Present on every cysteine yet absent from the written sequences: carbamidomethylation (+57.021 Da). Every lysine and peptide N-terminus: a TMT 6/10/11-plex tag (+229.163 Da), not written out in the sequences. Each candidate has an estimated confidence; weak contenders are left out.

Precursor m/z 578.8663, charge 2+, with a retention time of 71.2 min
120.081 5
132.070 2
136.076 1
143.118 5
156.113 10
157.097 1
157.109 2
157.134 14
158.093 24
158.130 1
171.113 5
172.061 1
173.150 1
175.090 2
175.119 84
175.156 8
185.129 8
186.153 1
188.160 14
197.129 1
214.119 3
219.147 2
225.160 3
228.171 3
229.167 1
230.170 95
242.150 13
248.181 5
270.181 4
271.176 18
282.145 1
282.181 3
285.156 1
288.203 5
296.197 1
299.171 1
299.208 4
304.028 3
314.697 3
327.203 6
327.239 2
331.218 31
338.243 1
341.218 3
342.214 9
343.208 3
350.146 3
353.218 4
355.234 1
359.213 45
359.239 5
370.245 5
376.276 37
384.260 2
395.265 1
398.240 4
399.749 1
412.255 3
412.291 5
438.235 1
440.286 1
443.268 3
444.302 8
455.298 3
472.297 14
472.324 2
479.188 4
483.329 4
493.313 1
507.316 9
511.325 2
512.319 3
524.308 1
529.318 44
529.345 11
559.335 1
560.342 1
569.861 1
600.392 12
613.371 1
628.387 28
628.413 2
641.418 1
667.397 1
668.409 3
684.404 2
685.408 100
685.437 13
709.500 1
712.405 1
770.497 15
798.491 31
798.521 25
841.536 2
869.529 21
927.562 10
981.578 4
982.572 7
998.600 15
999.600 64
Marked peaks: [(175.119, "y(1)"), (288.203, "y(2)"), (359.239, "y(3)"), (472.324, "y(4)"), (529.345, "y(5)"), (628.413, "y(6)"), (685.437, "y(7)"), (798.521, "y(8)"), (359.213, "b(1)"), (472.297, "b(2)"), (529.318, "b(3)"), (628.387, "b(4)"), (685.408, "b(5)"), (798.491, "b(6)"), (869.529, "b(7)"), (157.109, "y(1)-H2O"), (158.093, "y(1)-NH3"), (271.176, "y(2)-NH3"), (342.214, "y(3)-NH3"), (455.298, "y(4)-NH3"), (512.319, "y(5)-NH3"), (668.409, "y(7)-NH3"), (667.397, "b(5)-H2O"), (331.218, "a(1)"), (444.302, "a(2)"), (600.392, "a(4)"), (770.497, "a(6)"), (841.536, "a(7)"), (569.861, "p-H2O++"), (143.118, "internal LG-CO"), (157.097, "internal GV"), (157.134, "internal LA-CO"), (171.113, "internal LG"), (185.129, "internal LA"), (214.119, "internal GVG"), (242.150, "internal GLA"), (270.181, "internal LGV"), (327.203, "internal LGVG"), (341.218, "internal VGLA"), (355.234, "internal GLAL"), (230.170, "cleaved tag")]
Candidate peptides:
  ELGVGLALR | near certain, 99%
Calculated mass: 1155.7178 Da
Error: +0.2 ppm
Explained intensity: 71%
Backbone bonds with an ion: 8 of 8
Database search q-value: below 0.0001
Protein match: Fatty acid-binding protein 5 (Fabp5, Q05816)
Taxon: Mus musculus
Measured neutral mass: 1155.718 Da
Order not shown by the fragments: none

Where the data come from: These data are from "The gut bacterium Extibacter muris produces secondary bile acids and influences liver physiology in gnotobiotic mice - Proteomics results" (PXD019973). The analysed material came from Mus musculus. Experimental condition: material: liver. Proteins were digested with trypsin. The instrument used was Q Exactive HF.